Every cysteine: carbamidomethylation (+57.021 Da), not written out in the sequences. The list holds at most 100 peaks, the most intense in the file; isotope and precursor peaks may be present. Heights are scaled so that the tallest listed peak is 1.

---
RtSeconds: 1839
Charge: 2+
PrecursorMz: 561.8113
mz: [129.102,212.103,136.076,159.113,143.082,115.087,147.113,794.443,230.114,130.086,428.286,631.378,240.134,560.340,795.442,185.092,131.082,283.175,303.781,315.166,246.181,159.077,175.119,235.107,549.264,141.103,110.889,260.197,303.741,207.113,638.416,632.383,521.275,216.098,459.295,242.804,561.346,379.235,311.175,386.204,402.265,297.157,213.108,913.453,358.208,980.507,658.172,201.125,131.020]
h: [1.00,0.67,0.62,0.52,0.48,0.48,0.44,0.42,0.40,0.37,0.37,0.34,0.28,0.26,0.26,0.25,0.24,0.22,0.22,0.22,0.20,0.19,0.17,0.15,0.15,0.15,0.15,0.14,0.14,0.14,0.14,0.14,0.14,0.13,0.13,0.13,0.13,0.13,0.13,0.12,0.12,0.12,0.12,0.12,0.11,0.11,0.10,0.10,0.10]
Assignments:
115.087: a(2)
129.102: y(1)-H2O
130.086: y(1)-NH3
131.082: internal AS-CO
136.076: imm. Y
143.082: b(2)
147.113: y(1)
159.077: internal AS
207.113: internal YA-CO
212.103: b(3)-H2O
213.108: b(3)-H2O iso1
216.098: internal TGG
230.114: b(3)
235.107: internal YA
246.181: y(2)
311.175: b(4)-H2O
315.166: internal TGGV
459.295: y(5)
631.378: y(7)
632.383: y(7) iso1
794.443: y(8)
795.442: y(8) iso1
Call: AASVYATGGVVK (0.99)
Theoretical neutral mass: 1121.6081 Da
Intensity explained: 61%
Bond coverage: 7 of 11
Protein's organism: Drosophila melanogaster

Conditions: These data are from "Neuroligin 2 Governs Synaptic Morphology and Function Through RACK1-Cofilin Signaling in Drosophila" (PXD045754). The sample originates from Drosophila melanogaster. Experimental condition: extract: affinity pull-down. The proteins were cleaved with trypsin. Precursors were fragmented using HCD; instrument: Q Exactive.